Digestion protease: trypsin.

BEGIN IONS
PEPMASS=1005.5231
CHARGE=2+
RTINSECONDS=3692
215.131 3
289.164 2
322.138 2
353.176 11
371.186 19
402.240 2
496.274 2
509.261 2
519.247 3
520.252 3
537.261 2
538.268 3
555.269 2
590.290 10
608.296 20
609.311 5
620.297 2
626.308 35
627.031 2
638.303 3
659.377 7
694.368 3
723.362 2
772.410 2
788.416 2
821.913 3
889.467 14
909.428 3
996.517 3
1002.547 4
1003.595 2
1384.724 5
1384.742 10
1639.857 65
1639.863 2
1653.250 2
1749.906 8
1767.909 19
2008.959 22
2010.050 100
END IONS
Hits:
1. ELQPSAPDAVITEGSLLNR	0.99
Mass error: -5.6 ppm; Bonds covered: 12 of 18; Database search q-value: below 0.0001; Order not fixed by the main ion series: E1-L2, P4-S5, D8-A9, G14-L16, N18-R19
Annotation: [(289.164, "y2"), (402.240, "y3"), (659.377, "y6"), (788.416, "y7"), (889.467, "y8"), (1002.547, "y9"), (1384.742, "y13"), (1639.863, "y16"), (1767.909, "y17"), (371.186, "b3"), (555.269, "b5"), (626.308, "b6"), (723.362, "b7"), (909.428, "b9"), (1749.906, "y17-H2O"), (353.176, "b3-H2O"), (537.261, "b5-H2O"), (608.296, "b6-H2O"), (996.517, "p-H2O++"), (496.274, "internal-PDAVI")]